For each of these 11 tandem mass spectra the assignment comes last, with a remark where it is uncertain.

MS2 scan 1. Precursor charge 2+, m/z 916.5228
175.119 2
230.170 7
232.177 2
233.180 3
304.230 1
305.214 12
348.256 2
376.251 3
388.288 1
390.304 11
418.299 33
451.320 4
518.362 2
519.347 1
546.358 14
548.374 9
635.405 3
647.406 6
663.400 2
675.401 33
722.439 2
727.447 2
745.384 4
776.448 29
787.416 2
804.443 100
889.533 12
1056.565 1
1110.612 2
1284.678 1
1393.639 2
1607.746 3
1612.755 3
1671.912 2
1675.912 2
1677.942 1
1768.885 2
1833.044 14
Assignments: y_1 +K[+304.2071] at 451.320; y_2 +P at 548.374; y_3 +S at 635.405; y_4 +S at 722.439; y_7 +SGW[+3.9949] at 1056.565; b_1 +[+304.2071]-L at 418.299; b_2 +T at 519.347; b_4 +GS at 663.400; b_8 at 1110.612; b_10 +SS at 1284.678; a_1 at 390.304; intact tag at 305.214
Best hit: [+304.2071]-LTGSLSGW[+3.9949]SSPK[+304.2071]
Reliability: fairly high

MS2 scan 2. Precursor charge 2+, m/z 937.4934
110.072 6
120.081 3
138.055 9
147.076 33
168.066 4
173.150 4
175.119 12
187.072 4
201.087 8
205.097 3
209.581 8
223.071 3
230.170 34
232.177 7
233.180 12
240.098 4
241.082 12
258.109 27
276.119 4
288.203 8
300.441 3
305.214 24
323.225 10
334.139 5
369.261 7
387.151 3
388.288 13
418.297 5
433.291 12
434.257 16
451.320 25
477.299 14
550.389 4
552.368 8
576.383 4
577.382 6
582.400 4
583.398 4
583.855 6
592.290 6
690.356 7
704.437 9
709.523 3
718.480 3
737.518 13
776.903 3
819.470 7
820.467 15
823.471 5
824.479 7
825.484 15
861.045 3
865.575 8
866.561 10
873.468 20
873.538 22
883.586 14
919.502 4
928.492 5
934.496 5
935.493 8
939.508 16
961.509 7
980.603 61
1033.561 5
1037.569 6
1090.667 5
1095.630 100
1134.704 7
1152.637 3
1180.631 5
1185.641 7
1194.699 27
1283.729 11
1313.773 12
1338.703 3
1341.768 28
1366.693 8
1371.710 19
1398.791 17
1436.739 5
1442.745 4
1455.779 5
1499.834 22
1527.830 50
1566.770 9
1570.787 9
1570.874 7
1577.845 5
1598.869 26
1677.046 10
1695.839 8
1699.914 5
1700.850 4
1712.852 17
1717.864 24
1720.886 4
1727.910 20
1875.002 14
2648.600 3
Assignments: y_1 +Q at 147.076; y_2 +E at 276.119; b_1 +[+304.2071]-K[+304.2071] at 737.518; b_2 +Q at 865.575; b_3 +N[+0.9840] at 980.603; b_4 +D at 1095.630; b_5 +V at 1194.699; b_6 +F at 1341.768; b_7 +G at 1398.791; b_8 +E at 1527.830; b_9 +A at 1598.869; b_10 +E at 1727.910; y_2-H2O at 258.109; a_1 at 709.523; a_6 at 1313.773; a_8 at 1499.834; a_9 at 1570.874; a_10 at 1699.914; precursor-H2O^2 at 928.492; internal-FGE at 334.139; internal-GEAE at 387.151; immonium F at 120.081; intact tag at 305.214
Best hit: [+304.2071]-K[+304.2071]QN[+0.9840]DVFGEAEQ
Reliability: high

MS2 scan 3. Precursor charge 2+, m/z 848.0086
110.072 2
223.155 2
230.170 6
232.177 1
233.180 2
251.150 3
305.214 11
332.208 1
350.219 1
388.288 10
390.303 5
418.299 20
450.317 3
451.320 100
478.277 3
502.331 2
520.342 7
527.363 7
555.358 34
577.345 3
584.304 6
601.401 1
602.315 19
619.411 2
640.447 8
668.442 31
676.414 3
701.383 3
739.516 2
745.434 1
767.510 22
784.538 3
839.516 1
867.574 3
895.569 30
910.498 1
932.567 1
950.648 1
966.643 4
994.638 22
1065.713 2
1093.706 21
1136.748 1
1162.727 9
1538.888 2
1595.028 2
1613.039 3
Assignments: y_1 +K[+304.2071] at 451.320; y_2 +C[+47.9847] at 602.315; y_3 +V at 701.383; b_1 +[+304.2071]-L at 418.299; b_2 +H at 555.358; b_3 +I at 668.442; b_4 +V at 767.510; b_5 +Q at 895.569; b_6 +V at 994.638; b_7 +V at 1093.706; y_2-H2O at 584.304; a_1 at 390.303; a_2 at 527.363; a_3 at 640.447; a_4 at 739.516; a_5 at 867.574; a_6 at 966.643; a_7 at 1065.713; internal-HI-CO at 223.155; internal-HI at 251.150; internal-HIV at 350.219; internal-HIVQ at 478.277; immonium H at 110.072; intact tag at 305.214
Best hit: [+304.2071]-LHIVQVVC[+47.9847]K[+304.2071]
Reliability: fairly high

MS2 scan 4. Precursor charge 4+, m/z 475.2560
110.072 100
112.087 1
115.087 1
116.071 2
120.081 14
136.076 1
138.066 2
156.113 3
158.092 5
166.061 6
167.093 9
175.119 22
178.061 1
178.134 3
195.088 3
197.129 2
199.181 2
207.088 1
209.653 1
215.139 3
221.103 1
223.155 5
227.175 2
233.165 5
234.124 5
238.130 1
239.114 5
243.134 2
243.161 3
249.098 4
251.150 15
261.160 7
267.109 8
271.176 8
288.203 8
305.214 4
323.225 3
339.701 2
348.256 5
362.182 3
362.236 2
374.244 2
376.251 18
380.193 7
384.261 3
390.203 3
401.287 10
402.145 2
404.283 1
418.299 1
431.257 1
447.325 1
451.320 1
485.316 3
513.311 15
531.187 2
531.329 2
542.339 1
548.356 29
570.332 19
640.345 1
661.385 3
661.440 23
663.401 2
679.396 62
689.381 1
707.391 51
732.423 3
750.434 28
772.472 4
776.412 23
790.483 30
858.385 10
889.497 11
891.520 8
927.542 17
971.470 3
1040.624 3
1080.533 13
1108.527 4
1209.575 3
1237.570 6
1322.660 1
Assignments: y_1 +R at 175.119; y_2 +L at 288.203; y_3 +L at 401.287; y_4 +F at 548.356; y_5 +I at 661.440; y_6 +E at 790.483; y_7 +H at 927.542; y_8 +L at 1040.624; b_1 +[+304.2071]-A at 376.251; b_2 +H at 513.311; b_3 +G at 570.332; b_4 +H at 707.391; b_5 +C[+47.9847] at 858.385; b_6 +L at 971.470; b_7 +H at 1108.527; b_8 +E at 1237.570; y_1-NH3 at 158.092; y_2-NH3 at 271.176; y_3-NH3 at 384.261; y_4-NH3 at 531.329; y_6-H2O at 772.472; b_4-H2O at 689.381; a_1 at 348.256; a_2 at 485.316; a_3 at 542.339; a_4 at 679.396; a_7 at 1080.533; a_8 at 1209.575; internal-HG-CO at 167.093; internal-HG at 195.088; internal-LL-CO at 199.181; internal-EI-CO at 215.139; internal-LH-CO at 223.155; internal-LL at 227.175; internal-IF-CO at 233.165; internal-HE-CO at 239.114; internal-EI at 243.134; internal-HE-H2O at 249.098; internal-LH at 251.150; internal-IF at 261.160; internal-HE at 267.109; internal-LHE-H2O at 362.182; internal-IFL at 374.244; internal-LHE at 380.193; internal-EIF at 390.203; internal-HC[+47.9847]L at 402.145; internal-C[+47.9847]LHE at 531.187; immonium H at 110.072; immonium R-NH3 at 112.087; immonium F at 120.081; intact tag at 305.214
Best hit: [+304.2071]-AHGHC[+47.9847]LHEIFLLR
Reliability: fairly high

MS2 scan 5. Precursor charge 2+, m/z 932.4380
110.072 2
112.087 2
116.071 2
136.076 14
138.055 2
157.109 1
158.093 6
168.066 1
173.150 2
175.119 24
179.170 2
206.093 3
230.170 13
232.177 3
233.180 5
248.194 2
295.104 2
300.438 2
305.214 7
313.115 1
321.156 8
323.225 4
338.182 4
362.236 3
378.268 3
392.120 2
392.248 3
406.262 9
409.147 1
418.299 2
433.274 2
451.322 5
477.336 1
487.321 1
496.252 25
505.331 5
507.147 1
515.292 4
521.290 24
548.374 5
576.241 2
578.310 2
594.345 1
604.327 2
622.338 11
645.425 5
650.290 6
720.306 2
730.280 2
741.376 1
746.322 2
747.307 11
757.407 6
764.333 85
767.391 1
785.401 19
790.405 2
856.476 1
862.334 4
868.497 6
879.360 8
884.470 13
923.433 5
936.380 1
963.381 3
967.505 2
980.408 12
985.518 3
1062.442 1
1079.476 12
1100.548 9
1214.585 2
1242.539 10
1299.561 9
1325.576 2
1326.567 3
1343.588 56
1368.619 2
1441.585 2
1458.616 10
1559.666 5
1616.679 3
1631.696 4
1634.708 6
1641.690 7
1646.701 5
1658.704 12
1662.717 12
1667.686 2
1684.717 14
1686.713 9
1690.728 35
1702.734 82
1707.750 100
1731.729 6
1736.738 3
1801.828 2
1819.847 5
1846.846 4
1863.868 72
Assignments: y_1 +R at 175.119; y_2 +Y at 338.182; y_4 +GT at 496.252; y_6 +GD[-18.0106] at 650.290; y_7 +N at 764.333; y_8 +D at 879.360; y_9 +T at 980.408; y_10 +V at 1079.476; y_11 +Y at 1242.539; y_12 +T at 1343.588; y_13 +D at 1458.616; b_1 +[+304.2071]-T at 406.262; b_2 +D at 521.290; b_3 +T at 622.338; b_4 +Y at 785.401; b_5 +V at 884.470; b_6 +T at 985.518; b_7 +D at 1100.548; b_8 +N at 1214.585; b_10 +GD[-18.0106] at 1368.619; y_1-H2O at 157.109; y_1-NH3 at 158.093; y_2-NH3 at 321.156; y_5-NH3 at 576.241; y_7-H2O at 746.322; y_7-NH3 at 747.307; y_8-NH3 at 862.334; y_9-NH3 at 963.381; y_10-NH3 at 1062.442; y_12-H2O at 1325.576; y_12-NH3 at 1326.567; y_13-NH3 at 1441.585; b_3-H2O at 604.327; b_4-H2O at 767.391; b_6-H2O at 967.505; a_1 at 378.268; a_3 at 594.345; a_4 at 757.407; a_5 at 856.476; precursor-H2O^2 at 923.433; precursor at 1863.868; internal-GD[-18.0106]GT at 313.115; immonium R-NH3 at 112.087; immonium Y at 136.076; intact tag at 305.214
Best hit: [+304.2071]-TDTYVTDNGD[-18.0106]GTYR
Reliability: fairly high

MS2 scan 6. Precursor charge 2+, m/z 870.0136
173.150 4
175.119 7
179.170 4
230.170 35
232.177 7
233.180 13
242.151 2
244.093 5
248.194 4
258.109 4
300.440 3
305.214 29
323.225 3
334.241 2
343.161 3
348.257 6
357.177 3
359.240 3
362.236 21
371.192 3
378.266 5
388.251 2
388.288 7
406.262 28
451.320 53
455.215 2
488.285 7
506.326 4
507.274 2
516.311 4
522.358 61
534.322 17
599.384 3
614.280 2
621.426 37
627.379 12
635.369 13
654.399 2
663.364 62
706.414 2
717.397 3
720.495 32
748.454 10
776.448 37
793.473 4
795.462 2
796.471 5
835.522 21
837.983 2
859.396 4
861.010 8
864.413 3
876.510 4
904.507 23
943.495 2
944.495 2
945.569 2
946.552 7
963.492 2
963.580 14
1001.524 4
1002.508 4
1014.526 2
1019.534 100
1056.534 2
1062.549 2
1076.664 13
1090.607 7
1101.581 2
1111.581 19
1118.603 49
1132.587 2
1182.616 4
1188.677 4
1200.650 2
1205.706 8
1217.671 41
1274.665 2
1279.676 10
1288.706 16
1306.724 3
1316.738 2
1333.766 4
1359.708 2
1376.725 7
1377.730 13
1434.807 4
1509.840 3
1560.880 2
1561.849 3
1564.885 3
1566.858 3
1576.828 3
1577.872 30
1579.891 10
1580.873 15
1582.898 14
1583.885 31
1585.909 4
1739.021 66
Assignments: y_1 +K[+304.2071] at 451.320; y_2 +A at 522.358; y_3 +V at 621.426; y_4 +V at 720.495; y_5 +D at 835.522; y_6 +Q at 963.580; y_7 +L at 1076.664; y_8 +E at 1205.706; y_9 +Q at 1333.766; b_1 +[+304.2071]-T at 406.262; b_2 +Q at 534.322; b_3 +E at 663.364; b_4 +L at 776.448; b_5 +Q at 904.507; b_6 +D at 1019.534; b_7 +V at 1118.603; b_8 +V at 1217.671; b_9 +A at 1288.706; y_6-H2O at 945.569; y_6-NH3 at 946.552; y_8-NH3 at 1188.677; y_9-NH3 at 1316.738; b_2-H2O at 516.311; b_6-H2O at 1001.524; b_6-NH3 at 1002.508; b_7-NH3 at 1101.581; b_8-NH3 at 1200.650; a_1 at 378.266; a_2 at 506.326; a_3 at 635.369; a_4 at 748.454; a_5 at 876.510; a_7 at 1090.607; precursor-H2O^2 at 861.010; precursor at 1739.021; internal-LQ at 242.151; internal-QD at 244.093; internal-QE at 258.109; internal-QDV at 343.161; internal-LQD at 357.177; internal-QEL at 371.192; intact tag at 305.214
Best hit: [+304.2071]-TQELQDVVAK[+304.2071]
Reliability: high

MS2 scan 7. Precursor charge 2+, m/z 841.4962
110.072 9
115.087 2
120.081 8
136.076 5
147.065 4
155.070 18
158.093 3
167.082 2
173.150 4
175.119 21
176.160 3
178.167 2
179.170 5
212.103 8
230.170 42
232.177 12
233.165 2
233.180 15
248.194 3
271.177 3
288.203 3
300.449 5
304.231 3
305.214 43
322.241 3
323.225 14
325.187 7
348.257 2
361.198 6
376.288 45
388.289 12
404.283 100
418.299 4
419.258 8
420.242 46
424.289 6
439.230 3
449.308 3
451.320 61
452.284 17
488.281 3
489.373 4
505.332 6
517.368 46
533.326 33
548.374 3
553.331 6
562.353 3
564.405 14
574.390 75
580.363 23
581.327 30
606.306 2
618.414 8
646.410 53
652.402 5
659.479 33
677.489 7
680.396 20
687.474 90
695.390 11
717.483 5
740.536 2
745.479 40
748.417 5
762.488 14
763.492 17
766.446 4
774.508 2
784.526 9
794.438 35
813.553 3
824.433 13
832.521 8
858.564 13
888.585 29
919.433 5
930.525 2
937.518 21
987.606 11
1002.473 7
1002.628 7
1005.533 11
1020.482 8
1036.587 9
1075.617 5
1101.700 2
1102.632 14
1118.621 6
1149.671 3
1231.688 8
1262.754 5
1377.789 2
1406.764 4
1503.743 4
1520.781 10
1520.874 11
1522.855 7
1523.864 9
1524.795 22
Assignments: y_1 +K[+304.2071] at 451.320; y_2 +E at 580.363; y_3 +D at 695.390; y_4 +E at 824.433; y_5 +L at 937.518; y_6 +V at 1036.587; y_7 +L at 1149.671; y_8 +L at 1262.754; b_1 +[+304.2071]-D at 420.242; b_2 +L at 533.326; b_3 +L at 646.410; b_4 +V at 745.479; b_5 +L at 858.564; b_6 +E at 987.606; b_7 +D at 1102.632; y_2-H2O at 562.353; a_2 at 505.332; a_3 at 618.414; a_4 at 717.483; intact tag at 305.214
Best hit: [+304.2071]-DLLVLEDEK[+304.2071]
Reliability: high

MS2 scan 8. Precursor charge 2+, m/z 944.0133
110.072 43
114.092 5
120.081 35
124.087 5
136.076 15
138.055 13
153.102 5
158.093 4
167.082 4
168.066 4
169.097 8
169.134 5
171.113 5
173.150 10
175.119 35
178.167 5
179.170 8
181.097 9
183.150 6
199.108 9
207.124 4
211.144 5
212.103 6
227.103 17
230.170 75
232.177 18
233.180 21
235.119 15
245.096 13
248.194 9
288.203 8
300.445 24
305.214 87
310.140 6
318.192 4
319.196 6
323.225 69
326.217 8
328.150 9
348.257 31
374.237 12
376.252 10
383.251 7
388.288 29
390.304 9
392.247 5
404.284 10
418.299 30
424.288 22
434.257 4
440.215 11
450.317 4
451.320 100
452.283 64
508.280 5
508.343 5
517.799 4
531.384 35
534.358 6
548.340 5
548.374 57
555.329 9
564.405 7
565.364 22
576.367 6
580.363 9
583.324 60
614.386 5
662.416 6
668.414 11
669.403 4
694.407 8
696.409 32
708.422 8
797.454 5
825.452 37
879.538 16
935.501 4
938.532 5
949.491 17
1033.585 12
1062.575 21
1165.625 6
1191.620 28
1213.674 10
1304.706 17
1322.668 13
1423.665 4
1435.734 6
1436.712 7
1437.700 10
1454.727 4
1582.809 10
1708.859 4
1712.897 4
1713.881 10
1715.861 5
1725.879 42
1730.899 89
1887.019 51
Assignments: y_1 +K[+304.2071] at 451.320; y_2 +N at 565.364; y_3 +E at 694.407; y_6 +D[-18.0106]GT at 949.491; y_7 +L at 1062.575; y_8 +E at 1191.620; y_9 +I at 1304.706; y_10 +M at 1435.734; b_1 +[+304.2071]-F at 452.283; b_2 +M at 583.324; b_3 +I at 696.409; b_4 +E at 825.452; b_5 +L at 938.532; b_9 at 1322.668; b_10 +N at 1436.712; y_2-NH3 at 548.340; a_1 at 424.288; a_2 at 555.329; a_3 at 668.414; a_4 at 797.454; precursor-NH3^2 at 935.501; precursor at 1887.019; immonium F at 120.081; intact tag at 305.214
Best hit: [+304.2071]-FMIELD[-18.0106]GTENK[+304.2071]
Reliability: low
Could also be: [+304.2071]-FMIELDGT[-18.0106]ENK[+304.2071] (very low)
The site of the modification is ambiguous.

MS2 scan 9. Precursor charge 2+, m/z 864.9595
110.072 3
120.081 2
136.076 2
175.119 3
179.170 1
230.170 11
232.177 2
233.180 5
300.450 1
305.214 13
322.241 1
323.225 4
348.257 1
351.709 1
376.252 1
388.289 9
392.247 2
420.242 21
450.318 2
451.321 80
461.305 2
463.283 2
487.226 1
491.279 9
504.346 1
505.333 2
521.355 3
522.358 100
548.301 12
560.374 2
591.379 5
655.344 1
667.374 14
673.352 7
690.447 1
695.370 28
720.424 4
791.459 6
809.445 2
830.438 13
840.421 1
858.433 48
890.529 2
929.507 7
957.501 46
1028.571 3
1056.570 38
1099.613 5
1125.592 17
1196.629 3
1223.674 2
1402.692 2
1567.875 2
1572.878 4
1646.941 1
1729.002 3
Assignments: y_1 +K[+304.2071] at 451.321; y_2 +A at 522.358; y_3 +C[+47.9847] at 673.352; y_9^2 at 655.344; b_1 +[+304.2071]-D at 420.242; b_2 +A at 491.279; b_3 +G at 548.301; b_4 +F at 695.370; b_5 +Y at 858.433; b_6 +V at 957.501; b_7 +V at 1056.570; y_2-H2O at 504.346; y_2-NH3 at 505.333; b_5-H2O at 840.421; a_1 at 392.247; a_2 at 463.283; a_4 at 667.374; a_5 at 830.438; a_6 at 929.507; a_7 at 1028.571; immonium F at 120.081; immonium Y at 136.076; intact tag at 305.214
Best hit: [+304.2071]-DAGFYVVC[+47.9847]AK[+304.2071]
Reliability: fairly high

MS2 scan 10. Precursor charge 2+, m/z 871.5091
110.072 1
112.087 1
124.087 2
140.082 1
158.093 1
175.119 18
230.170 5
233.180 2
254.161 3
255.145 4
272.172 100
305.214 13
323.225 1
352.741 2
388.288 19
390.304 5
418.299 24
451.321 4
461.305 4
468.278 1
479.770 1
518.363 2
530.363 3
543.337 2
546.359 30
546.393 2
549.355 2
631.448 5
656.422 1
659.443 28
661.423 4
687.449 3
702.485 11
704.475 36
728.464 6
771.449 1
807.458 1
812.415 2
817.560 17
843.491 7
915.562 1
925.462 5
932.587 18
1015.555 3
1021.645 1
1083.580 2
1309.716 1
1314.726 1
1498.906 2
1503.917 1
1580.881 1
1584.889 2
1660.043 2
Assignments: y_1 +R at 175.119; y_2 +P at 272.172; y_3 +K[+304.2071] at 704.475; y_4 +I at 817.560; y_5 +D at 932.587; y_6 +C[+47.9847] at 1083.580; b_1 +[+304.2071]-L at 418.299; b_2 +Q at 546.359; b_3 +I at 659.443; b_5 +C[+47.9847]D at 925.462; y_1-NH3 at 158.093; y_2-H2O at 254.161; y_2-NH3 at 255.145; y_3-NH3 at 687.449; y_5-NH3 at 915.562; a_1 at 390.304; a_2 at 518.363; a_3 at 631.448; internal-K[+304.2071]P at 530.363; internal-IK[+304.2071] at 546.393; internal-DIK[+304.2071] at 661.423; internal-C[+47.9847]DIK[+304.2071] at 812.415; immonium R-NH3 at 112.087; intact tag at 305.214
Best hit: [+304.2071]-LQIC[+47.9847]DIK[+304.2071]PR
Reliability: fairly high

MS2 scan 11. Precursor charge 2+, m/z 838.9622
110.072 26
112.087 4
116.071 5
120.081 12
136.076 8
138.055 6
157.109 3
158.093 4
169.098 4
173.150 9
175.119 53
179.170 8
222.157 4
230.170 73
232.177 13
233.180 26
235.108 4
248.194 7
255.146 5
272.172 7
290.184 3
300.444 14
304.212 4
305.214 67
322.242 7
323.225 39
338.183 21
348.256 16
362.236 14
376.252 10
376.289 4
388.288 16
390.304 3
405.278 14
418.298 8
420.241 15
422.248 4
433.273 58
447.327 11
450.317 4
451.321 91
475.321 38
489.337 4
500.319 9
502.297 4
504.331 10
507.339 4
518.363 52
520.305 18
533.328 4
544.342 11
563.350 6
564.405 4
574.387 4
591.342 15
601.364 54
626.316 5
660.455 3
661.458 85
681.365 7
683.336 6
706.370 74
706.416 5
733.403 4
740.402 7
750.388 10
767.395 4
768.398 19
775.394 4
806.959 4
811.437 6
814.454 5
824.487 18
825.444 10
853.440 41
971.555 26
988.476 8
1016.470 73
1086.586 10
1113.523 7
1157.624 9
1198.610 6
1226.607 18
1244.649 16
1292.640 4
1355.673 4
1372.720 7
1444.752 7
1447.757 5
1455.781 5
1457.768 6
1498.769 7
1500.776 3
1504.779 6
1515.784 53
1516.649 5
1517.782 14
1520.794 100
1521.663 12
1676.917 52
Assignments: y_1 +K[+304.2071] at 451.321; y_2 +L at 564.405; y_3 +P at 661.458; y_4 +M[+31.9898] at 824.487; y_5 +F at 971.555; y_6 +D at 1086.586; y_7 +A at 1157.624; y_8 +S at 1244.649; b_1 +[+304.2071]-Q at 433.273; b_2 +S at 520.305; b_3 +A at 591.342; b_4 +D at 706.370; b_5 +F at 853.440; b_6 +M[+31.9898] at 1016.470; b_7 +P at 1113.523; b_8 +L at 1226.607; b_2-H2O at 502.297; a_1 at 405.278; a_3 at 563.350; a_5 at 825.444; a_6 at 988.476; a_8 at 1198.610; precursor at 1676.917; immonium F at 120.081; intact tag at 305.214
Best hit: [+304.2071]-QSADFM[+31.9898]PLK[+304.2071]
Reliability: fairly high

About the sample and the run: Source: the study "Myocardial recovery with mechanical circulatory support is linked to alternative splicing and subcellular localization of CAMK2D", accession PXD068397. The sample material stems from Homo sapiens. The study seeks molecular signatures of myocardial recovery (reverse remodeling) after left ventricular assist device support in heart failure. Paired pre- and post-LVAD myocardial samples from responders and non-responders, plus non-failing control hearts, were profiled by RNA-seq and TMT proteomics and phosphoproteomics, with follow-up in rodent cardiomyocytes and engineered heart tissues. Protein digestion was performed with trypsin. The mass spectrometer was Q Exactive HF-X. Fragments with a clear isotope pattern were recalculated as singly charged ions.